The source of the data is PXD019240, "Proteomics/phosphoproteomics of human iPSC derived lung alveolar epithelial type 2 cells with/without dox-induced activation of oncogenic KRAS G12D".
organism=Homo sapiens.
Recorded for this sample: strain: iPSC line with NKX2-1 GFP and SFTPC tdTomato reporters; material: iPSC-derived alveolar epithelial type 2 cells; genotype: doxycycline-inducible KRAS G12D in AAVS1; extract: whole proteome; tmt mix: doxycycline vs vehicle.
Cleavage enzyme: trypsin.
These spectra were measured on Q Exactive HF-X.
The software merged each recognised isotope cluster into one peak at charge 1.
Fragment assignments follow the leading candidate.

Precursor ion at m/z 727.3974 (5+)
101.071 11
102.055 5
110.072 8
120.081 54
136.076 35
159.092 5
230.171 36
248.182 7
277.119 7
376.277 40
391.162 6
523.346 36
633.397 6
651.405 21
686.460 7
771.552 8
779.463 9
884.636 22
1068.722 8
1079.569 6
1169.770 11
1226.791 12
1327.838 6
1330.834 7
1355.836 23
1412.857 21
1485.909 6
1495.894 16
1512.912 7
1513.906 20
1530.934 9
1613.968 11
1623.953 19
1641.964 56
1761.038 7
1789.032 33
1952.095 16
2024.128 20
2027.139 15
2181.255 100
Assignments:
- 376.28: y1 +K(tmt)
- 523.35: y2 +F
- 651.41: y3 +Q
- 779.46: y4 +Q
- 1079.57: y7 +DNA
- 771.55: b3 +(tmt)-ALK(tmt)
- 884.64: b4 +L
- 1068.72: b6 +PS
- 1169.77: b7 +T
- 1226.79: b8 +G
- 1355.84: b9 +E
- 1412.86: b10 +G
- 1513.91: b11 +T
- 1641.96: b12 +Q
- 1789.03: b13 +F
- 1952.10: b14 +Y
- 633.40: y3-H2O
- 1495.89: b11-H2O
- 1623.95: b12-H2O
- 1327.84: a9
- 1485.91: a11
- 1613.97: a12
- 1761.04: a13
- 277.12: int FE
- 391.16: int FEN
- 101.07: Imm-Q
- 102.06: Imm-E
- 120.08: Imm-F
- 136.08: Imm-Y
- 230.17: cleaved tag
What it could be:
1. (tmt)-ALK(tmt)LPSTGEGTQFYLFENVDNAQQFK(tmt) [99%]
PTMs: a TMT 6/10/11-plex tag on the N-terminus, a TMT 6/10/11-plex tag on K3 and a TMT 6/10/11-plex tag on K26
Monoisotopic mass: 3631.9495 Da
Mass error: +0.3 ppm
Cleavages seen: 16 of 25